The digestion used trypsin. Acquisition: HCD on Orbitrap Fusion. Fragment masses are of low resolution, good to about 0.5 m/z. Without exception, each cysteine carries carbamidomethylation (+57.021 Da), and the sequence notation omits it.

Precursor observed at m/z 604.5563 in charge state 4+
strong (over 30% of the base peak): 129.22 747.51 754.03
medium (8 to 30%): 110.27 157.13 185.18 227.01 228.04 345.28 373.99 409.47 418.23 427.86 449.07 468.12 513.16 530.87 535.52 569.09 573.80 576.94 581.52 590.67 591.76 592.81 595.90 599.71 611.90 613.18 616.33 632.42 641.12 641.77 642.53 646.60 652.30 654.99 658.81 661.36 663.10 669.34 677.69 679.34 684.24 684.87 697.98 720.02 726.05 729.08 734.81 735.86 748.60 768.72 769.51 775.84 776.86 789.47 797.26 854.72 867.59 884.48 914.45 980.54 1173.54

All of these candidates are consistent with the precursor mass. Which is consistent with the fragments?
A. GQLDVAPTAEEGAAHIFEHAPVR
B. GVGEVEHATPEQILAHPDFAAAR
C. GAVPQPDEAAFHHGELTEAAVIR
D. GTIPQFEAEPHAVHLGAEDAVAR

Best fit: B
Count of matched b and y ions: 6 for A, 13 for B, 8 for C and 6 for D.

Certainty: very strong
Ion assignments: {"H immonium": 110.27, "a2+": 129.22, "b2+": 157.13, "y11++": 591.76, "y13++": 720.02, "y7+": 747.51, "y7+ iso1": 748.60, "y21+++": 754.03, "y14++": 768.72, "y16++": 854.72, "y8+": 884.48}